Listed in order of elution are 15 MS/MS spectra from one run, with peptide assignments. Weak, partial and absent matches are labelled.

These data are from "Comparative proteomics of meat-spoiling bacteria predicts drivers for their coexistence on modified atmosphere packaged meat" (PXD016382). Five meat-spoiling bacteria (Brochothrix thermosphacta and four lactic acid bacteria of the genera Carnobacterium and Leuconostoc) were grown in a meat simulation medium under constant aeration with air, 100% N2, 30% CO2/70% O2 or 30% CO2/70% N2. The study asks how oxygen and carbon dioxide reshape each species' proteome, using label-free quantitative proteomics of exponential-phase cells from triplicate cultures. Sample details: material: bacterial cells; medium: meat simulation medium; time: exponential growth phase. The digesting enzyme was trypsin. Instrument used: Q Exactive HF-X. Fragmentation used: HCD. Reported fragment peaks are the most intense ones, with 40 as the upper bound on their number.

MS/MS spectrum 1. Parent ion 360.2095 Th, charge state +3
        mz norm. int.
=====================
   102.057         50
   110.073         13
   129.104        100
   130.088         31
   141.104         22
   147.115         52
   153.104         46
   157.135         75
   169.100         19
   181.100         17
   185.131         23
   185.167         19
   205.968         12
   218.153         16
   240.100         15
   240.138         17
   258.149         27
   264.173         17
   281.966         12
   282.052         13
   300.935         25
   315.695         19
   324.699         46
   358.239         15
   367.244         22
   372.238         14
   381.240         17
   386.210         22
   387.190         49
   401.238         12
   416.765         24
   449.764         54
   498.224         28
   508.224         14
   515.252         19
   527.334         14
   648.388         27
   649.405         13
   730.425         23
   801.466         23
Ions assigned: y1 +K = 147.115, y6 = 730.425, y7 +A = 801.466, y7^2 = 401.238, y8^2 +P = 449.764, b2 +T[Dehydrated]P = 181.100, y1-18 = 129.104, y1-17 = 130.088, y4-17 = 527.334, y4-17^2 = 264.173, a2 = 153.104, int(PAA) = 240.138
Best match: T[Dehydrated]PPAADQLRK
Estimated confidence: 0.40

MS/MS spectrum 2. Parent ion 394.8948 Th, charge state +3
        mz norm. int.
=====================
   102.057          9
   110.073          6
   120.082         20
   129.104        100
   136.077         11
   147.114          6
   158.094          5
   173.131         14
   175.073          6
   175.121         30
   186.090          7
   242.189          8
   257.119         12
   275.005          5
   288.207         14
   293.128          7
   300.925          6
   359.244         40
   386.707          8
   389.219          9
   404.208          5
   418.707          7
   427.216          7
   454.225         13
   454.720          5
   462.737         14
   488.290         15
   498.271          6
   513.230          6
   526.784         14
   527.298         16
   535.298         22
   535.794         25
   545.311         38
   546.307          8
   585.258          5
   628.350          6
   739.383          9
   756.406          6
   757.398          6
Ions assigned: no assignments
Best match: unassigned

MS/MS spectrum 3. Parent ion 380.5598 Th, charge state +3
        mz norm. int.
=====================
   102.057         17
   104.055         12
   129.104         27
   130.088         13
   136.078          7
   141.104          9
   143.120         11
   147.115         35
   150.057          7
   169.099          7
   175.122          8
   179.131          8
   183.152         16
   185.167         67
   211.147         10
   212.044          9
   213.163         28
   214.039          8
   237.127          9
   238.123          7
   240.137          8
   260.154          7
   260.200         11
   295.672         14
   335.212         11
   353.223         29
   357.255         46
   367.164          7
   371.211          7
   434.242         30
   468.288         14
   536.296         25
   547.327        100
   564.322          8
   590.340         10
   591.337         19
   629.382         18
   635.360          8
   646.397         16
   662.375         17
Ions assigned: y1 +K = 147.115, y2 +L = 260.200, y3 +P = 357.255, y3^2 = 179.131, b4 = 468.288, y1-18 = 129.104, y1-17 = 130.088, b2-18 = 240.137, b3-18 = 353.223, b5-18 = 564.322, b6-18 = 635.360, a1 = 102.057
Best match: EKLPNAEPLK isolated at M+1
Estimated confidence: 0.90

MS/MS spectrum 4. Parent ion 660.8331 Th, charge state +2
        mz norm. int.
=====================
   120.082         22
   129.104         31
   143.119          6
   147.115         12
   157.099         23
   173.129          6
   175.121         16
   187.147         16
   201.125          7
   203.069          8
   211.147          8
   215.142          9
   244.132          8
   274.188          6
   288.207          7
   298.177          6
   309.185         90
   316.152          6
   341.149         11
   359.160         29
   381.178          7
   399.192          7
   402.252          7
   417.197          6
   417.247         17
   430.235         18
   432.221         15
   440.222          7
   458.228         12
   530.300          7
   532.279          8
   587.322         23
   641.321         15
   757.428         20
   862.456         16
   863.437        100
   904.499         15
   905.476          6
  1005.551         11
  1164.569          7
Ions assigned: y1 +R = 175.121, y2 +I = 288.207, y3 +E = 417.247, y4 +N[Deamidated] = 532.279, y7 +PSF = 863.437, y7^2 = 432.221, y10 +SDV = 1164.569, b2 +GV = 157.099, b3 +S = 244.132, b4 +D = 359.160, b5 +V = 458.228, b4-18 = 341.149, b5-18 = 440.222, a2 = 129.104, a5 = 430.235, int(SD) = 203.069, int(SDVP) = 399.192, immonium F = 120.082
Best match: GVSDVPSFN[Deamidated]EIR
Estimated confidence: 0.99

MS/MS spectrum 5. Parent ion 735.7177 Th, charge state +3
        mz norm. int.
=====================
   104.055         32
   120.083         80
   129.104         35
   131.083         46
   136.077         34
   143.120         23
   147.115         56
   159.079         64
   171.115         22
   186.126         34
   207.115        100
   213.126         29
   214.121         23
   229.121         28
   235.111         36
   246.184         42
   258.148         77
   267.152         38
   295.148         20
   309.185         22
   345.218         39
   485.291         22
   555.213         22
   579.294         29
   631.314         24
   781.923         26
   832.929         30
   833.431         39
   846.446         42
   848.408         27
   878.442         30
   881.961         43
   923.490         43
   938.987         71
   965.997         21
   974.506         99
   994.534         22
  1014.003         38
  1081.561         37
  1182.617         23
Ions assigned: y1 +K = 147.115, y2 +V = 246.184, y13^2 = 781.923, y14^2 +E = 846.446, y15^2 +A = 881.961, y16^2 +N = 938.987, y17^2 +A = 974.506, b2 +SA = 159.079, b3 +V = 258.148, y1-18 = 129.104, y17-17^2 = 965.997, a2 = 131.083, int(AV-28) = 143.120, int(AV) = 171.115, int(FS-28) = 207.115, int(LD) = 229.121, int(FS) = 235.111, immonium F = 120.083
Best match: SAVANAENNFSLDREDLIVK
Estimated confidence: 0.90

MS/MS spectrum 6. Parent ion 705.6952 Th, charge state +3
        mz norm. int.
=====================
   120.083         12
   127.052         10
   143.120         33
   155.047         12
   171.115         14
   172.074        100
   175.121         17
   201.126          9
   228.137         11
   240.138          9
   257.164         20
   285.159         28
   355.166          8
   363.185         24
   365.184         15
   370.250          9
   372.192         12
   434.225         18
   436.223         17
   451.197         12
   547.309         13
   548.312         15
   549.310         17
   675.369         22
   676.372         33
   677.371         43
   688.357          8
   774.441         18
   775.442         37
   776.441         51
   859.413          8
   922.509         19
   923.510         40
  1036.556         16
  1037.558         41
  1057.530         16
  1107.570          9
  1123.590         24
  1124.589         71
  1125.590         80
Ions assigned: y9 = 1057.530, y15^2 = 859.413, b2 +GL = 171.115, b3 +G = 228.137, b4 +G = 285.159, a2 = 143.120, a4 = 257.164, immonium F = 120.083
Best match: GLGGLFNAN[Deamidated]NVTEEALEHTK
Estimated confidence: 0.25
Alternative assignments: GLGGLFN[Deamidated]ANNVTEEALEHTK, 0.25; GLGGLFNANN[Deamidated]VTEEALEHTK, 0.25
The site of the modification is ambiguous.

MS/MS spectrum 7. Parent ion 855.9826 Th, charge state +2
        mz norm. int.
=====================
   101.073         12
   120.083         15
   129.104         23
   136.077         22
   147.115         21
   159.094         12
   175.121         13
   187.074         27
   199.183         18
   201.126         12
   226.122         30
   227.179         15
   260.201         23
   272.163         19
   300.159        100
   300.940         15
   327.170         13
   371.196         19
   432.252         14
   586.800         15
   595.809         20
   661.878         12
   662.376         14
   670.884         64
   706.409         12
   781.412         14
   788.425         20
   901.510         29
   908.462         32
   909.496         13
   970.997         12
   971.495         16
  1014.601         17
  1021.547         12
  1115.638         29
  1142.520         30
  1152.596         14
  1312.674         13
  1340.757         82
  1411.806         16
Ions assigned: y1 +K = 147.115, y2 +I = 260.201, y4 +GD = 432.252, y7 +QIN[Deamidated] = 788.425, y8 +I = 901.510, y9 +L = 1014.601, y10 +T = 1115.638, y12 +PQ = 1340.757, y12^2 = 670.884, y13 +A = 1411.806, y13^2 = 706.409, b2 +DA = 187.074, b3 +I = 300.159, b4 +A = 371.196, y1-18 = 129.104, y12-18^2 = 661.878, y12-17^2 = 662.376, a3 = 272.163, int(LI-28) = 199.183, int(PQ) = 226.122, int(LI) = 227.179, int(PQT) = 327.170, immonium Q = 101.073
Best match: DAIAPQTLIQIN[Deamidated]GDIK
Estimated confidence: 0.95

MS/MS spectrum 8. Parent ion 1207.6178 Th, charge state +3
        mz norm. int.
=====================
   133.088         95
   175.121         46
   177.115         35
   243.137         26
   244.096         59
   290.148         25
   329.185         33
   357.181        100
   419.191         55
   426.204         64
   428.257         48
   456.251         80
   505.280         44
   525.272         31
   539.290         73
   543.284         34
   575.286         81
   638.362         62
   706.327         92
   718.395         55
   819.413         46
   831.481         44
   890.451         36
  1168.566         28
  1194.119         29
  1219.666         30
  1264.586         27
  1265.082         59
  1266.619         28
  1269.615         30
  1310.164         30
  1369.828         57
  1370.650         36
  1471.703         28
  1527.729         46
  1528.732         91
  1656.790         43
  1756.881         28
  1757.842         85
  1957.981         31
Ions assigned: y1 +R = 175.121, y4 +QTT = 505.280, y6 +NV = 718.395, y7 +L = 831.481, y10 +M[Oxidation]QL = 1219.666, y20^2 = 1194.119, b2 +IE = 243.137
Best match: IEQSALDYTIVRPNELIDDNTM[Oxidation]QLLNVQTTR isolated at M+1
Estimated confidence: 0.25
Alternative assignments: IEQ[Deamidated]SALDYTIVRPNELIDDNTM[Oxidation]QLLNVQTTR, 0.25; IEQSALDYTIVRPN[Deamidated]ELIDDNTM[Oxidation]QLLNVQTTR, 0.05
Deamidation and a 13C precursor both add about 1 Da.

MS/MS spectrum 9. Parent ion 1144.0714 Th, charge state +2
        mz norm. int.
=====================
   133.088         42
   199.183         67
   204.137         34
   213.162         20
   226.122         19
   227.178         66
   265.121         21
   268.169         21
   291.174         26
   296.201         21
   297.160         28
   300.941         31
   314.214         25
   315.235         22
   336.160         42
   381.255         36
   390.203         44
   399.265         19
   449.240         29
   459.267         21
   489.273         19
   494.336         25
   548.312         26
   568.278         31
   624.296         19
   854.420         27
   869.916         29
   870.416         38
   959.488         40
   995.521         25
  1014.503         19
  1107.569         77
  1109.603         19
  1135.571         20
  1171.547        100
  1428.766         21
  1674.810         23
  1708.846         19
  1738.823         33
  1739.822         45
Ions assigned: y9 = 1171.547, y15 = 1738.823, y15^2 = 869.916, b2 +LV = 213.162, b3 +T = 314.214, b5 +YA = 548.312, b3-18 = 296.201, b4-18 = 459.267, int(GLP) = 268.169, int(TYA) = 336.160, int(PENGGL) = 568.278, y15^2 isotope = 870.416, y15 isotope = 1739.822
Best match: LVTYAPENGGLPDFEEFM[Oxidation]LK isolated at M+1
Estimated confidence: 0.30
Alternative assignments: LVTYAPENGGIPDFEEFM[Oxidation]LK isolated at M+1, 0.30
Leucine and isoleucine cannot be told apart here.

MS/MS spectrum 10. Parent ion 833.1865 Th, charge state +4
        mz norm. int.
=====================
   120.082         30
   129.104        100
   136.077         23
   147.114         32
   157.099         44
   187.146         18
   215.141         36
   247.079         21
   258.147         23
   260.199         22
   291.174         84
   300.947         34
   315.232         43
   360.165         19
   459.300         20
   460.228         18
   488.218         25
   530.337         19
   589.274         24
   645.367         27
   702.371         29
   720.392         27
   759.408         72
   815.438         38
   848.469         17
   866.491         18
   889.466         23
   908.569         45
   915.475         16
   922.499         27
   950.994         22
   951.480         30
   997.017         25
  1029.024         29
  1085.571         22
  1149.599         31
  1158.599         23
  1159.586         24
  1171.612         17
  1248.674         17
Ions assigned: y1 +K = 147.114, y2 +I = 260.199, y4 +AQ = 459.300, y5 +A = 530.337, y6 +D = 645.367, y7 +N = 759.408, y11 = 1158.599, b2 +GV = 157.099, b3 +T = 258.147, b20^2 = 1029.024, b21^2 +L = 1085.571, b23^2 +GD = 1171.612, a2 = 129.104
Best match: GVTGLELADILHIDHDNTAALGDNLNDAAQIK isolated at M+2
Estimated confidence: 0.80
Alternative assignments: GVTGLELADILHIDHDNTAALGDN[Deamidated]LNDAAQIK isolated at M+1, 0.10
Deamidation and a 13C precursor both add about 1 Da.

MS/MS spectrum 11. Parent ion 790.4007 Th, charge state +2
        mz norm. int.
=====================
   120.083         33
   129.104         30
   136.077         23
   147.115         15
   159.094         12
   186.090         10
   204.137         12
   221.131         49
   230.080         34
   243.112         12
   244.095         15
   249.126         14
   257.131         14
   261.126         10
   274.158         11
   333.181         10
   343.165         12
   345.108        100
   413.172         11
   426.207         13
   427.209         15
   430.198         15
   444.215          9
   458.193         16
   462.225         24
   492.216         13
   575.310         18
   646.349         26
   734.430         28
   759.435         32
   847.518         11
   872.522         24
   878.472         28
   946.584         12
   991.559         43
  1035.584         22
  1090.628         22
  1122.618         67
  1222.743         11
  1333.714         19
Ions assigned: y1 +K = 147.115, y2 +G = 204.137, y3 +E = 333.181, y4 +E = 462.225, y5 +I = 575.310, y6 +A = 646.349, y7 +L = 759.435, y8 +I = 872.522, y9 +Y = 1035.584, y10 +S = 1122.618, b2 +N[Deamidated]N = 230.080, b3 +D = 345.108, b4 +I = 458.193, y1-18 = 129.104, y4-18 = 444.215, y12-17 = 1333.714, a4 = 430.198, int(NDI) = 343.165, immonium Y = 136.077
Best match: N[Deamidated]NDISYILAIEEGK
Estimated confidence: 0.45
Alternative assignments: NN[Deamidated]DISYILAIEEGK, 0.40
The site of the modification is ambiguous.

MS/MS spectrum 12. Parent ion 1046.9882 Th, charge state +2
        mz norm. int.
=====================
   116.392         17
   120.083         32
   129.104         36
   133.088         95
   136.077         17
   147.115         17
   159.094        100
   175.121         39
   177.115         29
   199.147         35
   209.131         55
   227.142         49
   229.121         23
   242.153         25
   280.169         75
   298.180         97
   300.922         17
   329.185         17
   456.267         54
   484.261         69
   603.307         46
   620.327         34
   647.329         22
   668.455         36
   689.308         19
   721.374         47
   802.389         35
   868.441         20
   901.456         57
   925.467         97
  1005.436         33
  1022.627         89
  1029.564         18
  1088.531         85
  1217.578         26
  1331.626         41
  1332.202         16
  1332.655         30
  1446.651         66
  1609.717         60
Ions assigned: y1 +R = 175.121, y5 = 620.327, y6 +T = 721.374, y7 +F = 868.441, y8 +G = 925.467, y9 +Y = 1088.531, y10 +E = 1217.578, y11 +N = 1331.626, y12 +D = 1446.651, y13 +Y = 1609.717, b2 +[Delta:H(2)C(2)]-IS = 227.142, b3 +A = 298.180, b4 +W = 484.261, b5 +Y = 647.329, b8 +DNE = 1005.436, b2-18 = 209.131, b3-18 = 280.169, a2 = 199.147, a4 = 456.267, immonium F = 120.083, immonium Y = 136.077, immonium W = 159.094
Best match: [Delta:H(2)C(2)]-ISAWYDNEYGFTSNMIR
Estimated confidence: 0.90

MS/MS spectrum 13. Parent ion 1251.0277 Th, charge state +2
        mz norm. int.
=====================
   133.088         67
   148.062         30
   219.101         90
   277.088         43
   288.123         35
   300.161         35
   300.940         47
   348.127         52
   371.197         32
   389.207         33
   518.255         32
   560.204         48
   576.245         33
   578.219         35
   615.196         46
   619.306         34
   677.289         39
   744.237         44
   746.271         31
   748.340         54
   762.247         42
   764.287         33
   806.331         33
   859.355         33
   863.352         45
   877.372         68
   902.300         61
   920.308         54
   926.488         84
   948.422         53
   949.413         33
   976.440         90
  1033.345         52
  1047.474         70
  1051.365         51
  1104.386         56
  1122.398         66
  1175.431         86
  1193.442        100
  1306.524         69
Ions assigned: y1 +E = 148.062, y2 +A = 219.101, y4 +GL = 389.207, y5 +E = 518.255, y6 +T = 619.306, y7 +E = 748.340, b7 = 762.247, b9 +SA = 920.308, b10 +M = 1051.365, b11 +A = 1122.398, b12 +A = 1193.442, b13 +I = 1306.524, y4-18 = 371.197, y8-18 = 877.372, y9-18 = 948.422, b6-18 = 615.196, b7-18 = 744.237, b9-18 = 902.300, b10-18 = 1033.345, b11-18 = 1104.386, b12-18 = 1175.431, int(M[Oxidation]E) = 277.088, int(ESA) = 288.123, int(VEA) = 300.161, int(EAM[Oxidation]) = 348.127
Best match: TDGDDEESAMAAIVEAM[Oxidation]ETEGLAE isolated at M+1
Estimated confidence: 0.90

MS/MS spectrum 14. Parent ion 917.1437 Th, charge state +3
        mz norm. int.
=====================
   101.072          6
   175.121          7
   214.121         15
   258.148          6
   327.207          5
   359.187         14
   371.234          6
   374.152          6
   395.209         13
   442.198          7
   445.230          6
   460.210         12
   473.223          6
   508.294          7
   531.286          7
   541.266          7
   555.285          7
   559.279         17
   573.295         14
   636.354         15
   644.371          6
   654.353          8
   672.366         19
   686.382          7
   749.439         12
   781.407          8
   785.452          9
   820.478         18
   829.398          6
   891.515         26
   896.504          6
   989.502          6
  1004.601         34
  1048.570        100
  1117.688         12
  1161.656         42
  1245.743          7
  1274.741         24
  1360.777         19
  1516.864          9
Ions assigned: y1 +R = 175.121, y8 = 896.504, b2 +VN = 214.121, b3 +I = 327.207
Best match: VNIAELMGADSMLYTEIGTHELIAR isolated at M+2
Estimated confidence: 0.25
Alternative assignments: EDIRQALYFGKIMSYAQGFDQLR, 0.10
The fragments do not clearly separate these candidates.

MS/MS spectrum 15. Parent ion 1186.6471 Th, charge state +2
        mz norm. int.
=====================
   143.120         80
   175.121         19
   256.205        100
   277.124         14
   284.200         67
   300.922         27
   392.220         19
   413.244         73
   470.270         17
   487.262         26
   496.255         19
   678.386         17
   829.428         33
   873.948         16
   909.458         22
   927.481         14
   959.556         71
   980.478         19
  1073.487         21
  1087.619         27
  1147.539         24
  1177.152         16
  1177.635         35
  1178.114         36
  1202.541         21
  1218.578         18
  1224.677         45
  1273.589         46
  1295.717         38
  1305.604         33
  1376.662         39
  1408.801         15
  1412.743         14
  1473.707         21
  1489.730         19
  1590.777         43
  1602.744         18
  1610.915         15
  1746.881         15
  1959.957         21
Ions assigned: y1 +R = 175.121, y5 = 678.386, y8 +PAI = 959.556, y9 +Q = 1087.619, y10 +H = 1224.677, y11 +A = 1295.717, y12 +L = 1408.801, precursor-17^2 = 1177.635
Best match: EIFEELTTLAHQPAIWFVAR isolated at M+1
Estimated confidence: 0.90